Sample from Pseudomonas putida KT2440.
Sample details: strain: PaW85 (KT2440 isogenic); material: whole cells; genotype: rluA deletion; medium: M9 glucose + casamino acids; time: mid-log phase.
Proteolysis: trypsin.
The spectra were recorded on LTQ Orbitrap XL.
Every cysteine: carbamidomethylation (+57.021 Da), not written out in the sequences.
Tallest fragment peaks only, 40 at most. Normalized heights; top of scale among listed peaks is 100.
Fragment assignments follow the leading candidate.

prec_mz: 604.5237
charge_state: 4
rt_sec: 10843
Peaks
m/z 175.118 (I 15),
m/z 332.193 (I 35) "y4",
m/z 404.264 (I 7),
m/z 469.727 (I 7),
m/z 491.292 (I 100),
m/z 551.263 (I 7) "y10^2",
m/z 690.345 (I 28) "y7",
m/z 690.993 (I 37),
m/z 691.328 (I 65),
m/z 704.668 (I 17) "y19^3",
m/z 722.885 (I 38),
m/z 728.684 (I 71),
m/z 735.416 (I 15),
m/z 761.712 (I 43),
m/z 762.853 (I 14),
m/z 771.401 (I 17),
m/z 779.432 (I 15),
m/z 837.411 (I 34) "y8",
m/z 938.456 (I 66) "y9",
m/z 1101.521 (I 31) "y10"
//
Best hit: DGMWVDHAGMTLYTFDKDAGGK
Confidence: fairly confident, 90%
Elemental formula: C106H155N27O34S2 | Calculated mass: 2414.0671 Da | Precursor mass error: -0.6 ppm | Intensity explained: 33% | Bond coverage: 6 of 21 | Protein match: Lipoprotein (PP_5319, Q88C64) | Position in protein: 45-66 | Organism: Pseudomonas putida | Residues whose order the peaks leave open: D1-M3, W4-L12, D16-D18, A19-K22